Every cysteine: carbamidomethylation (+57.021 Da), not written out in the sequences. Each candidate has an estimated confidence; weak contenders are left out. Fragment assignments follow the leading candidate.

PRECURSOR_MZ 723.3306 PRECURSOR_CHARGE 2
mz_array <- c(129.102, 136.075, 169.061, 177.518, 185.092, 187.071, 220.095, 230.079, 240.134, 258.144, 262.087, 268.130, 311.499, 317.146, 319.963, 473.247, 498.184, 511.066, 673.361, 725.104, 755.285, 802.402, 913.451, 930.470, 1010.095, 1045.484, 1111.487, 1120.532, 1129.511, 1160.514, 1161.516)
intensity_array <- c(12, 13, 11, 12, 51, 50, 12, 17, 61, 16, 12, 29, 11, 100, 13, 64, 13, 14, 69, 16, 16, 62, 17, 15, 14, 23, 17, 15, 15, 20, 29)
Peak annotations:
317.146  y3
673.361  y6
473.247  y4
802.402  y7
185.092  PS internal
187.071  b2
268.130  b3-H2O
1045.484  y9
1160.514  y10
1111.487  b10-H2O
755.285  b7-H2O
258.144  a3
930.470  y8
1129.511  b10
498.184  b5-H2O
220.095  y2
169.061  b2-H2O
What it could be:
  EGVDDQESLRPSN 99%
Modified residues: none
Precursor error: +2.5 ppm
From protein: Secretogranin-1 (Chgb, P16014)
Position in protein: 131-143
Species: Mus musculus
Measured neutral mass: 1444.647 Da
Specificity: one end was not made by the enzyme
Order not shown by the fragments: E1-G2, S8-L9, S12-N13

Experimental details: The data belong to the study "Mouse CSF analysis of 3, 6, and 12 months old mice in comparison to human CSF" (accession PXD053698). Organisms in this study: Homo sapiens and Mus musculus. Experimental condition: material: cerebrospinal fluid. Digestion: trypsin. These are HCD spectra acquired on Q Exactive.